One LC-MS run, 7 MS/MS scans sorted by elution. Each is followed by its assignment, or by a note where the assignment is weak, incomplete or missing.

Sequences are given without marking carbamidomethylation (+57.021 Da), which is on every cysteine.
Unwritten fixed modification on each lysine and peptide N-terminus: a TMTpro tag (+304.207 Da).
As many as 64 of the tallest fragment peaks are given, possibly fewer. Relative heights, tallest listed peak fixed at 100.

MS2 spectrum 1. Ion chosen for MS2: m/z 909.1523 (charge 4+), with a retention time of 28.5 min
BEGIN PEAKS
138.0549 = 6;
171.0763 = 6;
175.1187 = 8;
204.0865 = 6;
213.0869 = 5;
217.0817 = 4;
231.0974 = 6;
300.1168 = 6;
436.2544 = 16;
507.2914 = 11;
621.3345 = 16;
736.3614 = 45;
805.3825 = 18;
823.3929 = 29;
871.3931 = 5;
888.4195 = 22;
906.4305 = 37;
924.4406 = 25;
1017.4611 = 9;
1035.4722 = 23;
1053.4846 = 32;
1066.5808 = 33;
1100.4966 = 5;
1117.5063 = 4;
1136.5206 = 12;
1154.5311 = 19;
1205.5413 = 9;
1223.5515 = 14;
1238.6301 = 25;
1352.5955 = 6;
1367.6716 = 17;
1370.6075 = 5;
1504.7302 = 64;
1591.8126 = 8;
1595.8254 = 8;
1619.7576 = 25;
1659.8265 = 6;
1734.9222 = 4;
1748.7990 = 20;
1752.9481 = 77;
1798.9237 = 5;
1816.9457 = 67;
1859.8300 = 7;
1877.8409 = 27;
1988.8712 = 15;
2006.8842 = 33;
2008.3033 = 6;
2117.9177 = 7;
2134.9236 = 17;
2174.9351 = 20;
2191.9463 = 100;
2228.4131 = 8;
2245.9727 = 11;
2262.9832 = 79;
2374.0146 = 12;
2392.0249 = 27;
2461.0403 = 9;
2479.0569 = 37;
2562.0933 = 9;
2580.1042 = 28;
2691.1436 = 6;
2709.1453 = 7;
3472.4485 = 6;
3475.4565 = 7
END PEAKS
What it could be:
#1 MANDSTETSEAGEEEEDHEGDSENKER (prob. 99%)
Backbone bonds with an ion: 18 of 26 | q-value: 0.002 | Protein's organism: Rattus norvegicus
Fragment matches: y1+ at 175.1187, y6+ at 1066.5808, y8+ at 1238.6301, y9+ at 1367.6716, y10+ at 1504.7302, y11+ at 1619.7576, y12+ at 1748.7990, y13+ at 1877.8409, y14+ at 2006.8842, b1+ at 436.2544, b2+ at 507.2914, b3+ at 621.3345, b4+ at 736.3614, b5+ at 823.3929, b6+ at 924.4406, b7+ at 1053.4846, b8+ at 1154.5311, b10+ at 1370.6075, y13-H2O+ at 1859.8300, y14-H2O+ at 1988.8712, y15-H2O+ at 2117.9177, y16-H2O+ at 2174.9351, y17-H2O+ at 2245.9727, b5-H2O+ at 805.3825, b6-H2O+ at 906.4305, b7-H2O+ at 1035.4722, b8-H2O+ at 1136.5206, b9-H2O+ at 1223.5515, b10-H2O+ at 1352.5955, TE-H2O internal at 213.0869, SE internal at 217.0817, TE internal at 231.0974

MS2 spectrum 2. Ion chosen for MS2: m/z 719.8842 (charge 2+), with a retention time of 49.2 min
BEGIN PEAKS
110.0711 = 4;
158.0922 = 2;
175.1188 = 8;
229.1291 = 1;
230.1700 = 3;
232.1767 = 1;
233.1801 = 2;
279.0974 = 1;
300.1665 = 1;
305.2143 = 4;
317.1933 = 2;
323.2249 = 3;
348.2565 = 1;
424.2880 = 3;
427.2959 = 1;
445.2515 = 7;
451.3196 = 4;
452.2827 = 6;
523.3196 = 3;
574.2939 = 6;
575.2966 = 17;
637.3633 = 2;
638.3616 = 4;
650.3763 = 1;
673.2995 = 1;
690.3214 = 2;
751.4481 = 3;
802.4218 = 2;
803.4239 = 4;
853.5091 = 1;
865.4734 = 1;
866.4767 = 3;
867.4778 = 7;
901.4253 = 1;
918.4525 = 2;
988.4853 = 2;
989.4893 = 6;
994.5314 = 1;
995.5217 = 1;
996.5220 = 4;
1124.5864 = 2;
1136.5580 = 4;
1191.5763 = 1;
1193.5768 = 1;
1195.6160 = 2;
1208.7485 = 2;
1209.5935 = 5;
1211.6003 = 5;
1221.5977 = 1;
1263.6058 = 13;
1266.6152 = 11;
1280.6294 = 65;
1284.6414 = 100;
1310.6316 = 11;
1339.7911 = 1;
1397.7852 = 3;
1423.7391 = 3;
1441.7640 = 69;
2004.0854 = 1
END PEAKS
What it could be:
#1 FANLN[Deamidated]EQAAR (prob. 85%)
Backbone bonds with an ion: 7 of 9 | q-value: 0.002 | Protein's organism: Rattus norvegicus
Fragment matches: y1+ at 175.1188, y3+ at 317.1933, y4+ at 445.2515, y5+ at 574.2939, b1+ at 452.2827, b2+ at 523.3196, b3+ at 637.3633, b5+ at 865.4734, y1-NH3+ at 158.0922, y2-NH3+ at 229.1291, y3-NH3+ at 300.1665, a1+ at 424.2880, cleaved tag at 305.2143

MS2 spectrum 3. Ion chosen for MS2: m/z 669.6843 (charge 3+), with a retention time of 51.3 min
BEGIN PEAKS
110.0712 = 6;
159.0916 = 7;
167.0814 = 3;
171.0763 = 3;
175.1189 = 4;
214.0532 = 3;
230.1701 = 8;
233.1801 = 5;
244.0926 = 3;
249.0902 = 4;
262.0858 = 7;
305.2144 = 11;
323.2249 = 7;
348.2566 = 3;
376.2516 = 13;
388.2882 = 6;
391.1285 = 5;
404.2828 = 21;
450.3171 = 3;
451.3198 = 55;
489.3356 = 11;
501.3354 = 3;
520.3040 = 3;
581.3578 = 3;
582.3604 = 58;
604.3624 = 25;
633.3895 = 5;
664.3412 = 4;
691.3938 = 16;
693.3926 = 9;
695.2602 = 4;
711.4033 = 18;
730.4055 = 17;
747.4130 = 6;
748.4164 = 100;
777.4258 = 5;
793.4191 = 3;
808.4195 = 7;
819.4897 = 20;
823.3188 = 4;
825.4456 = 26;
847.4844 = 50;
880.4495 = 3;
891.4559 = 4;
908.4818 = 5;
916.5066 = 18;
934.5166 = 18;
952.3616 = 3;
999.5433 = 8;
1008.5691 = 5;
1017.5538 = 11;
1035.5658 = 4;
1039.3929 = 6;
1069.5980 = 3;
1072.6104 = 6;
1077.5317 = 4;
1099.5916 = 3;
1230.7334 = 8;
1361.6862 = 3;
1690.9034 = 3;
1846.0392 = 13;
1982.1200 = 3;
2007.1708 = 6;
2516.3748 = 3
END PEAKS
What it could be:
#1 ALDSGVSTM[Oxidation]NEMK (prob. 99%)
Backbone bonds with an ion: 12 of 12 | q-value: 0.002 | Protein's organism: Rattus norvegicus
Fragment matches: y1+ at 451.3198, y2+ at 582.3604, y3+ at 711.4033, y4+ at 825.4456, b1+ at 376.2516, b2+ at 489.3356, b3+ at 604.3624, b4+ at 691.3938, b5+ at 748.4164, b6+ at 847.4844, b7+ at 934.5166, b8+ at 1035.5658, y3-H2O+ at 693.3926, y4-NH3+ at 808.4195, y5-CH4SO+ at 908.4818, b5-H2O+ at 730.4055, b7-H2O+ at 916.5066, b8-H2O+ at 1017.5538, b11-CH4SO+ at 1361.6862, a1+ at 348.2566, a6+ at 819.4897, NE internal at 244.0926, TM[Oxidation] internal at 249.0902, M[Oxidation]N internal at 262.0858, M[Oxidation]NE internal at 391.1285, cleaved tag at 305.2144

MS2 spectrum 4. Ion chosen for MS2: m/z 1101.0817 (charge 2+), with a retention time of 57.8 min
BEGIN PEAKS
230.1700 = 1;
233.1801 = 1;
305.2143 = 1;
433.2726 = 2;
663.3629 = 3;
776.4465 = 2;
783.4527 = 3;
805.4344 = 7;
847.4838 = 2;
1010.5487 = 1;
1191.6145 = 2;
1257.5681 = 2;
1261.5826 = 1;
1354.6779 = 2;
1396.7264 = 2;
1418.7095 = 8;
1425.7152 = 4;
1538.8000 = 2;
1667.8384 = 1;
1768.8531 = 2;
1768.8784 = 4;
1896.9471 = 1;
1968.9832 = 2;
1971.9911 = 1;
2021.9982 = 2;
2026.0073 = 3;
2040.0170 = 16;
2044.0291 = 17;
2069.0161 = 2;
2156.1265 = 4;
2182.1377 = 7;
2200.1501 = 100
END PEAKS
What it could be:
#1 QTEIAYGTLDSGSTK with a sodium ion in place of a proton (+21.982 Da) (unlocalised) (prob. 90%)
Fragment matches: y5+ at 783.4527, y9+ at 1191.6145, y10+ at 1354.6779, y11+ at 1425.7152, y12+ at 1538.8000, y13+ at 1667.8384, y14+ at 1768.8784, b1+ at 433.2726, b3+ at 663.3629, b4+ at 776.4465, b5+ at 847.4838, b6+ at 1010.5487, b10+ at 1418.7095, cleaved tag at 305.2143

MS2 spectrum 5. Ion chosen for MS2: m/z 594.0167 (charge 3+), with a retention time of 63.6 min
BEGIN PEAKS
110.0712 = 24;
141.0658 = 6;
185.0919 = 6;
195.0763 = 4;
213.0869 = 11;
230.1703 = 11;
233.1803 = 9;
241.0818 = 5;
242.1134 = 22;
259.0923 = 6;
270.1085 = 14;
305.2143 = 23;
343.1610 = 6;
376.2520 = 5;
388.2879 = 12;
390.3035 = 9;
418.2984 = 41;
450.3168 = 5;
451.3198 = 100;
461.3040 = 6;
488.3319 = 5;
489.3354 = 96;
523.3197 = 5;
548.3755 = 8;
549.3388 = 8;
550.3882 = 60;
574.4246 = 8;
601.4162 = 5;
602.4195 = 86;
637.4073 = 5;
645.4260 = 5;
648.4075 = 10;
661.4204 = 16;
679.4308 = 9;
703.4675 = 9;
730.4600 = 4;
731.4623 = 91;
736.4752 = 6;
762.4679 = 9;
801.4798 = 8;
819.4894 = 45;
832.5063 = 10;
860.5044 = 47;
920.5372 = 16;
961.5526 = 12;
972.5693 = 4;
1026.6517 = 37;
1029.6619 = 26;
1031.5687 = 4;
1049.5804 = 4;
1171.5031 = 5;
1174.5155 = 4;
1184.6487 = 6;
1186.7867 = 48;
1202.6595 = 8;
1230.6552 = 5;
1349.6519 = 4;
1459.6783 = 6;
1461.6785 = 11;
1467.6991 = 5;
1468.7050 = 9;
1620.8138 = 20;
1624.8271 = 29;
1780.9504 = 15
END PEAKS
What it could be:
#1 LALEETGT[Dehydrated]EVK (prob. 85%)
#2 LALEETGTE[Dehydrated]VK (prob. 5%)
Backbone bonds with an ion: 10 of 10 | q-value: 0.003 | Protein's organism: Rattus norvegicus
Fragment matches (top candidate): y1+ at 451.3198, y2+ at 550.3882, y3+ at 679.4308, y4+ at 762.4679, y5+ at 819.4894, y6+ at 920.5372, y7+ at 1049.5804, b1+ at 418.2984, b2+ at 489.3354, b3+ at 602.4195, b4+ at 731.4623, b5+ at 860.5044, b6+ at 961.5526, b9+ at 1230.6552, y3-H2O+ at 661.4204, y5-H2O+ at 801.4798, y7-H2O+ at 1031.5687, a1+ at 390.3035, a3+ at 574.4246, a4+ at 703.4675, a5+ at 832.5063, a9+ at 1202.6595, GT[Dehydrated] internal at 141.0658, T[Dehydrated]E-CO internal at 185.0919, T[Dehydrated]E-H2O internal at 195.0763, T[Dehydrated]E internal at 213.0869, EE-H2O internal at 241.0818, TGT[Dehydrated] internal at 242.1134, EE internal at 259.0923, GT[Dehydrated]E internal at 270.1085, cleaved tag at 305.2143

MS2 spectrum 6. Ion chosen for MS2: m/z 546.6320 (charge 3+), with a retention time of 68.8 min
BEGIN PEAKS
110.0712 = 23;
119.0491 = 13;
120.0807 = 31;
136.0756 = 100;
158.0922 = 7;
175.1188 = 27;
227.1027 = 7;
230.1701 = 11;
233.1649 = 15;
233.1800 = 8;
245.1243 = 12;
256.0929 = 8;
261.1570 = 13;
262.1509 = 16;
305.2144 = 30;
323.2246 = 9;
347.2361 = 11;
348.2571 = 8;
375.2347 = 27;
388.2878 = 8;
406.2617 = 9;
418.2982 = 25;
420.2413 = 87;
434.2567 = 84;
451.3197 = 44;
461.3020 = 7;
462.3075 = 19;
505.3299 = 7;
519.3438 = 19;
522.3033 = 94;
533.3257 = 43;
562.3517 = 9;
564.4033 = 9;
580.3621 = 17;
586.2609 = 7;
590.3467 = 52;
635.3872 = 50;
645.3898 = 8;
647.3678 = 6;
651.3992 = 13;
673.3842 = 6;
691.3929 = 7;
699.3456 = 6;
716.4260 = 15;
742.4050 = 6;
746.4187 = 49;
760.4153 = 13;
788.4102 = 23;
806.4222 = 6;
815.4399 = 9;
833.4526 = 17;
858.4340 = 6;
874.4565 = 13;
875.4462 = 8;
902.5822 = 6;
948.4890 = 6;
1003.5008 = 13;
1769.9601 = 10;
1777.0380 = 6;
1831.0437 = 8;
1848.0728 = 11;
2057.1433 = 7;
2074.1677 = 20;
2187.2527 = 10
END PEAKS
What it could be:
#1 DLGTDS[Dehydrated]QIFISR (prob. 85%)
#2 DLGTD[Dehydrated]SQIFISR (prob. 5%)
Backbone bonds with an ion: 11 of 11 | Protein's organism: Rattus norvegicus
Fragment matches (top candidate): y1+ at 175.1188, y2+ at 262.1509, y3+ at 375.2347, y4+ at 522.3033, y5+ at 635.3872, b1+ at 420.2413, b2+ at 533.3257, b3+ at 590.3467, b4+ at 691.3929, b5+ at 806.4222, b6+ at 875.4462, b7+ at 1003.5008, y1-NH3+ at 158.0922, y2-NH3+ at 245.1243, y6-NH3+ at 746.4187, y7-NH3+ at 815.4399, b4-H2O+ at 673.3842, b5-H2O+ at 788.4102, a2+ at 505.3299, a3+ at 562.3517, F immonium at 120.0807, cleaved tag at 305.2144

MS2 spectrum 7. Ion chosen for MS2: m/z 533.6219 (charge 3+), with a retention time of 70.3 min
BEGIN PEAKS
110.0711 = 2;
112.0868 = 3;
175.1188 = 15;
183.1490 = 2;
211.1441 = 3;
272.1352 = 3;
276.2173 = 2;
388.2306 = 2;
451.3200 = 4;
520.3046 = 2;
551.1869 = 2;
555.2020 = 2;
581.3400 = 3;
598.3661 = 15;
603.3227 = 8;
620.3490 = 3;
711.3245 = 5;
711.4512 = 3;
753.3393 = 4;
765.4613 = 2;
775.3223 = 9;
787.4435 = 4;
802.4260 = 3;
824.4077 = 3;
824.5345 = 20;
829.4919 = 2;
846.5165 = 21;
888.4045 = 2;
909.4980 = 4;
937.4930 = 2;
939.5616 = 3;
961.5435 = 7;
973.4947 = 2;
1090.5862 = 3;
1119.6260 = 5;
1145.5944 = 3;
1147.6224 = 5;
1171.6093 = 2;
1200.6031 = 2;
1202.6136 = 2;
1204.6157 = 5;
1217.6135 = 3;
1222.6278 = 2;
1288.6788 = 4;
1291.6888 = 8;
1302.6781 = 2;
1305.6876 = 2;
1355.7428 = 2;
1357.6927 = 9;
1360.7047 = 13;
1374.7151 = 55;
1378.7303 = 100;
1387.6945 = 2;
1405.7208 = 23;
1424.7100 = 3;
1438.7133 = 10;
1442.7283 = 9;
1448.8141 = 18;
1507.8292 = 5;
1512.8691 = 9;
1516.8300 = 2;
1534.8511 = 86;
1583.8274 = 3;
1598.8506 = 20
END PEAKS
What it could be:
#1 GM[Oxidation]EDLIPLVNR plus a sodium ion in place of a proton (+21.982 Da), site not determined (prob. 40%)
Fragment matches: y1+ at 175.1188, y3+ at 388.2306, y5+ at 598.3661, y6+ at 711.4512, y7+ at 824.5345, y8+ at 961.5435, y9+ at 1090.5862, b4+ at 775.3223, b5+ at 888.4045, y2-NH3+ at 272.1352, y5-NH3+ at 581.3400, b4-CH4SO+ at 711.3245, b5-CH4SO+ at 824.4077, b6-CH4SO+ at 937.4930, b8-CH4SO+ at 1147.6224, parent+ at 1598.8506, R-NH3 immonium at 112.0868

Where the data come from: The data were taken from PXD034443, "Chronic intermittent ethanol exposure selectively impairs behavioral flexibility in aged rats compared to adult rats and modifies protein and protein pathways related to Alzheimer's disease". The sample was sourced from Rattus norvegicus. The digestion used trypsin. The instrument used was Q Exactive HF.